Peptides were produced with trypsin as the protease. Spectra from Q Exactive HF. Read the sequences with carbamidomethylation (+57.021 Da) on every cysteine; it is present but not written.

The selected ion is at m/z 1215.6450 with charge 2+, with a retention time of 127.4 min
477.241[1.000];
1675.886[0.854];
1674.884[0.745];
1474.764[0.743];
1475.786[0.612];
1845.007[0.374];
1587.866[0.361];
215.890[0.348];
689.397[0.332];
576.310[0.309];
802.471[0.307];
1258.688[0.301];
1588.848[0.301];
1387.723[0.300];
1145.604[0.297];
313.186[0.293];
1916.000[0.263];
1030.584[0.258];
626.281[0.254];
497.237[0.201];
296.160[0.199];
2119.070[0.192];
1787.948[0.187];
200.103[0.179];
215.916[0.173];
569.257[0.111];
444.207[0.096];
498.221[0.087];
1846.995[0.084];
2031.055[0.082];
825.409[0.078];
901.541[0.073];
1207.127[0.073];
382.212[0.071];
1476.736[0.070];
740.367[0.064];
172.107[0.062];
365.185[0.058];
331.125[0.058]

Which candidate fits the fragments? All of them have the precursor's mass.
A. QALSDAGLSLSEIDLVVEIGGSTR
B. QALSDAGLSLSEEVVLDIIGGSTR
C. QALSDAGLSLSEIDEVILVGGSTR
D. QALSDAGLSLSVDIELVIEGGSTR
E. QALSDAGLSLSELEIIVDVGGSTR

Answer: C, QALSDAGLSLSEIDEVILVGGSTR. Looking at matched b and y ions, we get 14 for A, 13 for B, 18 for C, 11 for D and 14 for E.

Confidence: 0.99
Fragment annotation: 172.107 is a2, 200.103 is b2, 296.160 is b3-NH3, 313.186 is b3, 331.125 is internal-SDAG, 382.212 is b4-H2O, 477.241 is y5, 497.237 is b5-H2O, 498.221 is b5-NH3, 569.257 is b6-NH3, 576.310 is y6, 626.281 is b7-NH3, 689.397 is y7, 802.471 is y8, 825.409 is b9-H2O, 901.541 is y9, 1030.584 is y10, 1145.604 is y11, 1207.127 is prec-NH3++, 1258.688 is y12, 1387.723 is y13, 1474.764 is y14, 1587.866 is y15, 1674.884 is y16, 1675.886 is y16 M+1, 1787.948 is y17, 1845.007 is y18, 1916.000 is y19, 2031.055 is y20